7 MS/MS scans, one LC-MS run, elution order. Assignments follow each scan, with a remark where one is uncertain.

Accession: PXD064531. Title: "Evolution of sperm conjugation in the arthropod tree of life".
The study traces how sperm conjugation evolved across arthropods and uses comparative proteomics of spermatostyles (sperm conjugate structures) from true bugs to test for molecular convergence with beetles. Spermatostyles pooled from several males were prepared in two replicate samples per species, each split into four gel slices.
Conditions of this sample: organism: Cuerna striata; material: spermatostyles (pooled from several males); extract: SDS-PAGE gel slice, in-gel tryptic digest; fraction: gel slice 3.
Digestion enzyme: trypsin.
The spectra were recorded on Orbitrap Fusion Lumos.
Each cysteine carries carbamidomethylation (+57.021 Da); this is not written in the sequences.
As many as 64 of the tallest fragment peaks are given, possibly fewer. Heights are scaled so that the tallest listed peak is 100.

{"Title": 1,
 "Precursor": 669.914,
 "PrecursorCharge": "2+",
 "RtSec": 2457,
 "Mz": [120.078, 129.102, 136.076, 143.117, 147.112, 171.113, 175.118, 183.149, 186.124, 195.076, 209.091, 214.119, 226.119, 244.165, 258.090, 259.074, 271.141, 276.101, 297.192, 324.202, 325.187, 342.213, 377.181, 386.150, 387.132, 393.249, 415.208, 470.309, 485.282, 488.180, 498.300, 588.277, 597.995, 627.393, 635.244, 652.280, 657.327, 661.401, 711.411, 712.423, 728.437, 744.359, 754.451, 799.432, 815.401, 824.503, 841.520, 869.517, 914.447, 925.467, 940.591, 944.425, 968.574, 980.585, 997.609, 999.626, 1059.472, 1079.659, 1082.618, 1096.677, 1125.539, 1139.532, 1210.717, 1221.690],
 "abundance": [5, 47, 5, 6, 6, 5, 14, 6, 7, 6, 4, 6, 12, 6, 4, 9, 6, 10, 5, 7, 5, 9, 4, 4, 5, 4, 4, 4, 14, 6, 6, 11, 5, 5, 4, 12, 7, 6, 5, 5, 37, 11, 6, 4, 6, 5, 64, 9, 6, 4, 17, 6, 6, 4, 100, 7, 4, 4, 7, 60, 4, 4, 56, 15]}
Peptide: KNVGVITLNRPK
Estimated confidence: 99%
Mods: none; Matched intensity: 68%; Protein match: Probable enoyl-CoA hydratase, mitochondrial (g.32777, A0A1B6FIZ5); Residues: 44-55; Residues the ladder does not order: L8-R10
Interpreted peaks:
m/z 147.112: y1+
m/z 244.165: y2+
m/z 627.393: y5+
m/z 728.437: y6+
m/z 841.520: y7+
m/z 940.591: y8+
m/z 997.609: y9+
m/z 1096.677: y10+
m/z 1210.717: y11+
m/z 342.213: b3+
m/z 498.300: b5+
m/z 712.423: b7+
m/z 129.102: y1-H2O+
m/z 711.411: y6-NH3+
m/z 824.503: y7-NH3+
m/z 980.585: y9-NH3+
m/z 1079.659: y10-NH3+
m/z 226.119: b2-NH3+
m/z 324.202: b3-H2O+
m/z 325.187: b3-NH3+
m/z 297.192: b6-H2O++
m/z 470.309: a5+
m/z 661.401: precursor-NH3++
m/z 186.124: internal-NV-CO
m/z 214.119: internal-NV
m/z 485.282: internal-TLNR

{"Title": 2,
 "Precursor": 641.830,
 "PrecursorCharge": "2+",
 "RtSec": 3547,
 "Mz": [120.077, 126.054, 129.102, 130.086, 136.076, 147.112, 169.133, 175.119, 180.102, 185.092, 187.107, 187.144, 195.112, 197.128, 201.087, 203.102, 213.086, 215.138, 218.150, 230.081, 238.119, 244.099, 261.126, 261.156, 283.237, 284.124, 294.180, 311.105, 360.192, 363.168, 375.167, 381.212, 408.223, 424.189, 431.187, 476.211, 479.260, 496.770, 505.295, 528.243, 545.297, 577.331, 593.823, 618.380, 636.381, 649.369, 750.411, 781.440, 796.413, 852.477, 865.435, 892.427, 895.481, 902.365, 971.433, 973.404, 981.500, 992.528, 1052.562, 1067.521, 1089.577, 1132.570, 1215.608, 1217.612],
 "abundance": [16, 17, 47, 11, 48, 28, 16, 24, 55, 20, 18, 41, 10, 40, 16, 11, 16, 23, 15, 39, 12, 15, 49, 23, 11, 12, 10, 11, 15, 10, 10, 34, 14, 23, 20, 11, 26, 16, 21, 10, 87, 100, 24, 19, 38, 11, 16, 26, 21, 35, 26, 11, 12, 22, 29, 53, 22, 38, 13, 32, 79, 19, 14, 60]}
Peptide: ETAEAYLGTTVK
Estimated confidence: 90%
Mods: none; Matched intensity: 17%; Protein match: Heat shock 70 kDa protein cognate 5 (g.26036, A0A1B6FSQ0); Residues: 181-192; Residues the ladder does not order: E1-T2, A3-E4, G8-V11
Interpreted peaks:
m/z 147.112: y1+
m/z 505.295: y5+
m/z 618.380: y6+
m/z 781.440: y7+
m/z 852.477: y8+
m/z 1052.562: y10+
m/z 129.102: y1-H2O+
m/z 130.086: y1-NH3+
m/z 213.086: b2-H2O+
m/z 284.124: b3-H2O+
m/z 203.102: a2+
m/z 136.076: imm. Y

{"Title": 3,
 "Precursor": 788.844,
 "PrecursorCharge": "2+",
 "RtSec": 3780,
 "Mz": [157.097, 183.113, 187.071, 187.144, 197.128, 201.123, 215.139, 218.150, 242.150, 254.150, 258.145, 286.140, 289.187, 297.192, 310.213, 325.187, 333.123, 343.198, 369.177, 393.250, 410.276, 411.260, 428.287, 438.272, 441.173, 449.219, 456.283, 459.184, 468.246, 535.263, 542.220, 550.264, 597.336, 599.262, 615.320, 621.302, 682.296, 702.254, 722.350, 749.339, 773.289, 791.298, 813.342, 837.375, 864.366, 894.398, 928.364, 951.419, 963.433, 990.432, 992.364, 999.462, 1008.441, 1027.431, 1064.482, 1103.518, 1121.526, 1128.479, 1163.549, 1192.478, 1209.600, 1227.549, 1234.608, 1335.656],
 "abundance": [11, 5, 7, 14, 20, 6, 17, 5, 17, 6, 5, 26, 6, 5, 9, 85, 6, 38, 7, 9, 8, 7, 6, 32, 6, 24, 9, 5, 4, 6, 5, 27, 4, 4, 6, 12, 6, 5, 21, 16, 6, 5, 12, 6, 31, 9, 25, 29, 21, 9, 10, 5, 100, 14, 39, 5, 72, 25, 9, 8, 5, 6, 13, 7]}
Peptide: VGEVTVDM(ox)MYGGM(ox)R
Estimated confidence: 50%
Competing matches: VGEVTVDMM(ox)YGGM(ox)R - 35%
Protein match: Citrate synthase (g.23397, A0A1B6FW63); Residues: 62-75
Interpreted peaks (first sequence):
m/z 599.262: y5+
m/z 992.364: y8+
m/z 1192.478: y10+
m/z 157.097: b2+
m/z 286.140: b3+
m/z 535.263: y5-CH4SO+
m/z 813.342: y7-CH4SO+
m/z 928.364: y8-CH4SO+
m/z 1027.431: y9-CH4SO+
m/z 1128.479: y10-CH4SO+
m/z 1227.549: y11-CH4SO+
m/z 468.246: b5-H2O+
m/z 258.145: a3+
Further peaks fit a co-eluting peptide: GAITIIGGGDTATCAAK [z=2] - y2+ 218.150, b3+ 242.150, y3+ 289.187, b4+ 343.198, y4+ 449.219, b5+ 456.283, y5+ 550.264, y6+ 621.302, y7+ 722.350, y8+ 837.375, y9+ 894.398, y10+ 951.419, y11+ 1008.441, y12+ 1121.526, y13+ 1234.608, y14+ 1335.656

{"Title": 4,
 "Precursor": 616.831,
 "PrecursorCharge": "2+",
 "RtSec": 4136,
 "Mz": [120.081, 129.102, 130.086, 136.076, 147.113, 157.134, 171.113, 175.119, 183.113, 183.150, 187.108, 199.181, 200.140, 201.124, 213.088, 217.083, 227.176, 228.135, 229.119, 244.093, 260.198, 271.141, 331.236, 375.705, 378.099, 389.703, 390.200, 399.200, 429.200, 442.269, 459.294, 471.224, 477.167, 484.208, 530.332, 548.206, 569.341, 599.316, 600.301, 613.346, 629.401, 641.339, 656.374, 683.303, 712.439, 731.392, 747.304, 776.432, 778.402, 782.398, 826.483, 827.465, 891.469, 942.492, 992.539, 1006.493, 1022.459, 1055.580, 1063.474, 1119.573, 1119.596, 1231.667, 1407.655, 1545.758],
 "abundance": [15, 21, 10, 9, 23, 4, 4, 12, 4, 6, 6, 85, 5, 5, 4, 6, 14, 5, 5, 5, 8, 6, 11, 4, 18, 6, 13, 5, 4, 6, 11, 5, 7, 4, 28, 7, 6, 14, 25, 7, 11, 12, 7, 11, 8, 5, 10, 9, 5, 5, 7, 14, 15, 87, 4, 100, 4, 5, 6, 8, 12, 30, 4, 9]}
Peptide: LIDDM(ox)VAQALK
Estimated confidence: 99%
Mods: oxidation on M5; Matched intensity: 62%; Residues the ladder does not order: none
Interpreted peaks:
m/z 147.113: y1+
m/z 260.198: y2+
m/z 331.236: y3+
m/z 459.294: y4+
m/z 530.332: y5+
m/z 629.401: y6+
m/z 776.432: y7+
m/z 891.469: y8+
m/z 1006.493: y9+
m/z 1119.573: y10+
m/z 227.176: b2+
m/z 129.102: y1-H2O+
m/z 130.086: y1-NH3+
m/z 442.269: y4-NH3+
m/z 712.439: y7-CH4SO+
m/z 827.465: y8-CH4SO+
m/z 942.492: y9-CH4SO+
m/z 1055.580: y10-CH4SO+
m/z 199.181: a2+
m/z 171.113: internal-VA
m/z 201.124: internal-ID-CO
m/z 229.119: internal-ID
m/z 271.141: internal-AQA
m/z 378.099: internal-DDM(ox)
m/z 477.167: internal-DDM(ox)V

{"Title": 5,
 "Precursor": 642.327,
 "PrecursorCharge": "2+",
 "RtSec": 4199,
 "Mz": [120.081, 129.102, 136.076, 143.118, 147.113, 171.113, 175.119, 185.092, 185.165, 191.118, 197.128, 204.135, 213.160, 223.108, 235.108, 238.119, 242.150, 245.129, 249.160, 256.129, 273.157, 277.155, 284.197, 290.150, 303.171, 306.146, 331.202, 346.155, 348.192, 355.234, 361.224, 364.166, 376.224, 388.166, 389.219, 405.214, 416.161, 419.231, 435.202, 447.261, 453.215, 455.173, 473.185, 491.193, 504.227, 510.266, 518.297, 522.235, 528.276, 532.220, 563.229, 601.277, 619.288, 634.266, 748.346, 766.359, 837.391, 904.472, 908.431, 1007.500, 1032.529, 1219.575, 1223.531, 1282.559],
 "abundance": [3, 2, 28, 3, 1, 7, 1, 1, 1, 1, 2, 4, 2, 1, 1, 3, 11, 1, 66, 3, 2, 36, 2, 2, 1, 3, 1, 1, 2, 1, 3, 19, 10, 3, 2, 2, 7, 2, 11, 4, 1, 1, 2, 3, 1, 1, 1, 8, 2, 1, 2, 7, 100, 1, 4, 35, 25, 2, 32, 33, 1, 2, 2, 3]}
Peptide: YIVAAFPSACGK
Estimated confidence: 99%
Mods: only the fixed ones; Matched intensity: 91%; Residues the ladder does not order: Y1-I2
Interpreted peaks:
m/z 147.113: y1+
m/z 204.135: y2+
m/z 364.166: y3+
m/z 435.202: y4+
m/z 522.235: y5+
m/z 619.288: y6+
m/z 766.359: y7+
m/z 837.391: y8+
m/z 908.431: y9+
m/z 1007.500: y10+
m/z 277.155: b2+
m/z 376.224: b3+
m/z 447.261: b4+
m/z 518.297: b5+
m/z 129.102: y1-H2O+
m/z 346.155: y3-H2O+
m/z 504.227: y5-H2O+
m/z 601.277: y6-H2O+
m/z 748.346: y7-H2O+
m/z 249.160: a2+
m/z 143.118: internal-VA-CO
m/z 171.113: internal-VA
m/z 185.092: internal-PS
m/z 185.165: internal-IV-CO
m/z 213.160: internal-IV
m/z 238.119: internal-PSA-H2O
m/z 242.150: internal-VAA
m/z 245.129: internal-FP
m/z 256.129: internal-PSA
m/z 284.197: internal-IVA
m/z 290.150: internal-AAF
m/z 355.234: internal-IVAA
m/z 389.219: internal-VAAF
m/z 416.161: internal-PSAC
m/z 473.185: internal-PSACG
m/z 120.081: imm. F
m/z 136.076: imm. Y

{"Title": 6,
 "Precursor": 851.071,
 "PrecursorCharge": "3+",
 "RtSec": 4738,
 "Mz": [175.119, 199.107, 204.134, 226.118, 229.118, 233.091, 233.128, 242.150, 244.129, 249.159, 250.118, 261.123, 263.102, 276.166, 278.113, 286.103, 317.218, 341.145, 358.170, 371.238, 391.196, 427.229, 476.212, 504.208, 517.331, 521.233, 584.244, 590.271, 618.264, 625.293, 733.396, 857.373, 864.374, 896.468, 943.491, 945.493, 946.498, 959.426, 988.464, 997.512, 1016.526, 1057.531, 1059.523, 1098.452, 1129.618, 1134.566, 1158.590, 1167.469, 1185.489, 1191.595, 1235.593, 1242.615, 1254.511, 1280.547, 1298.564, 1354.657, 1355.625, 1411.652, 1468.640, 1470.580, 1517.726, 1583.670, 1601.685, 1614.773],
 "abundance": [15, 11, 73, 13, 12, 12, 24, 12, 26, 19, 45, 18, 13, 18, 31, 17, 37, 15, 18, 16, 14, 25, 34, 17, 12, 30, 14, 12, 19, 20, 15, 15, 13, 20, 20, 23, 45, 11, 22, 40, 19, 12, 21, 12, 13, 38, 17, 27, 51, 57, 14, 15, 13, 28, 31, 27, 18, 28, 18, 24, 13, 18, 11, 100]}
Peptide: SGVNYIDTSPYYGHTYSESLIGK
Estimated confidence: 99%
Mods: none; Matched intensity: 39%; Residues the ladder does not order: S1-V3, I6-S9, S17-E18, S19-L20, G22-K23
Interpreted peaks:
m/z 204.134: y2+
m/z 317.218: y3+
m/z 517.331: y5+
m/z 733.396: y7+
m/z 896.468: y8+
m/z 997.512: y9+
m/z 1134.566: y10+
m/z 1191.595: y11+
m/z 1354.657: y12+
m/z 1517.726: y13+
m/z 1614.773: y14+
m/z 244.129: b3+
m/z 358.170: b4+
m/z 521.233: b5+
m/z 226.118: b3-H2O+
m/z 341.145: b4-NH3+
m/z 504.208: b5-NH3+
m/z 391.196: internal-NYI
m/z 618.264: internal-PYYGH

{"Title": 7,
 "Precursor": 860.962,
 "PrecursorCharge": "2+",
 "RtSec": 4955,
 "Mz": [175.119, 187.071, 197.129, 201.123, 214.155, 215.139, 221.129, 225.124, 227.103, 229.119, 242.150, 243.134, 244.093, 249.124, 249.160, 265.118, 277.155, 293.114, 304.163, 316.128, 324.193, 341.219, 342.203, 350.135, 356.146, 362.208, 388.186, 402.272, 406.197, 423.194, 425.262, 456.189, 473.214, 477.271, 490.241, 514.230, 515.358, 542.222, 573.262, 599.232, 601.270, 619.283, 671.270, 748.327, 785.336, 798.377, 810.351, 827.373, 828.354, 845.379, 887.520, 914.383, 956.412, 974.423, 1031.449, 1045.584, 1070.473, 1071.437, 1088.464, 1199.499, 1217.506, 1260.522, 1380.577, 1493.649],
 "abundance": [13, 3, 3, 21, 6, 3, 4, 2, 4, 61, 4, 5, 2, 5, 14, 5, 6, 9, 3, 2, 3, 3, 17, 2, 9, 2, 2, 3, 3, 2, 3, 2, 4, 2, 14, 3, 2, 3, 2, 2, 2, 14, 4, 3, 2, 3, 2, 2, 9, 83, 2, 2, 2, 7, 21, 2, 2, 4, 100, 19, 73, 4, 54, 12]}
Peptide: QLVSTM(ox)SASADVLALAK
Estimated confidence: 90%
Mods: oxidation on M6; Matched intensity: 7%; Protein match: Cytochrome b-c1 complex subunit Rieske, mitochondrial (g.17934, A0A1B6H430); Residues: 72-88; Residues the ladder does not order: Q1-L2, S4-M6, S7-A8, S9-V12, A14-K17
Interpreted peaks:
m/z 402.272: y4+
m/z 515.358: y5+
m/z 887.520: y9+
m/z 1045.584: y11+
m/z 242.150: b2+
m/z 341.219: b3+
m/z 201.123: y2-NH3+
m/z 225.124: b2-NH3+
m/z 324.193: b3-NH3+
m/z 214.155: a2+
Further peaks fit a co-eluting peptide: VELYEGGEPEEWER [z=2] - y1+ 175.119, b2+ 229.119, y2+ 304.163, b3+ 342.203, y3+ 490.241, y4+ 619.283, y5+ 748.327, y6+ 845.379, y7+ 974.423, y8+ 1031.449, y9+ 1088.464, y10+ 1217.506, y11+ 1380.577, y12+ 1493.649